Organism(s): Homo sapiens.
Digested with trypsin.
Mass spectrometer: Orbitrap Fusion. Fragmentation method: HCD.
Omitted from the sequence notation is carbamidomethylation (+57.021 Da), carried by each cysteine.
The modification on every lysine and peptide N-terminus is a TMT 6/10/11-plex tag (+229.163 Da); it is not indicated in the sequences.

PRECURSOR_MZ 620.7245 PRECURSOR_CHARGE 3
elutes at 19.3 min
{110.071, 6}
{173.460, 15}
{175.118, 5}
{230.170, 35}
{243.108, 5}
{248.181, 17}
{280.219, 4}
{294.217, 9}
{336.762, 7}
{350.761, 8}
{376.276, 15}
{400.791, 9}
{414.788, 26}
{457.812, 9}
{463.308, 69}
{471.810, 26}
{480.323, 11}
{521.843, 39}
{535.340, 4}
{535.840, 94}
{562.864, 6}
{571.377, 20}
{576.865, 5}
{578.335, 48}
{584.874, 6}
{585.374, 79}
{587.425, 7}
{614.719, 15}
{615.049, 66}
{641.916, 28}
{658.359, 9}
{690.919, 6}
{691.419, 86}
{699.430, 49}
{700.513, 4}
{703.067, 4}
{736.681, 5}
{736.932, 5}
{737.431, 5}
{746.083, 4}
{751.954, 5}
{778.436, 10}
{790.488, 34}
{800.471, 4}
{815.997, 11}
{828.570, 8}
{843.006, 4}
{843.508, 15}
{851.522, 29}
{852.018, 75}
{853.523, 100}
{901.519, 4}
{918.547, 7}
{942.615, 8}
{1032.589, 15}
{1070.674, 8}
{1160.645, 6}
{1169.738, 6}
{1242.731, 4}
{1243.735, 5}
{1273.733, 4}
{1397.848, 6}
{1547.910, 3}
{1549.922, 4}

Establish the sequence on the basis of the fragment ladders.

The precursor has m/z 620.7245 and charge 3+, which gives a neutral mass of 1859.152 Da.

In the y series, reading runs from the C-terminus and begins at water plus a proton (19.018):
y1 376.276: +357.258 = K(+229.16)
y2 463.308: +87.032 = S
y3 578.335: +115.027 = D
y4 691.419: +113.084 = L/I
y5 790.488: +99.069 = V
y6 918.547: +128.059 = Q
y7 1032.589: +114.042 = N
y8 1160.645: +128.056 = Q
y9 1273.733: +113.088 = L/I
Difference between MH+ and the last y ion: 586.43 = K(+229.16) with the terminal +229.16

b ladder (N-terminus first), start = proton (1.007):
b1 587.425: +586.418 = K(+229.16) with the terminal +229.16
b2 700.513: +113.088 = L/I
b3 828.570: +128.057 = Q
b4 942.615: +114.045 = N
b5 1070.674: +128.059 = Q
b6 1169.738: +99.064 = V
b8 1397.848: +228.110 = a gap, perhaps D + L/I, or E + V, or M + P
What remains between the final b ion and the whole peptide (MH+, less water)? 444.30 = a gap, perhaps K(+229.16) + S

Peptide matched to the spectrum: KLQNQVLDSK, computed mass 1859.145 Da. Note that the steps do not separate L from I.

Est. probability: 99%
Explained peaks:
* 376.276 = y1
* 463.308 = y2
* 578.335 = y3
* 691.419 = y4
* 790.488 = y5
* 918.547 = y6
* 1032.589 = y7
* 1160.645 = y8
* 1273.733 = y9
* 587.425 = b1
* 294.217 = b1++
* 700.513 = b2
* 350.761 = b2++
* 828.570 = b3
* 414.788 = b3++
* 942.615 = b4
* 471.810 = b4++
* 1070.674 = b5
* 535.840 = b5++
* 1169.738 = b6
* 585.374 = b6++
* 641.916 = b7++
* 1397.848 = b8
* 699.430 = b8++
* 901.519 = y6-NH3
* 576.865 = b6-NH3++
* 690.919 = b8-NH3++
* 614.719 = precursor-H2O+++
* 615.049 = precursor-NH3+++
* 243.108 = int QN
* 230.170 = intact tag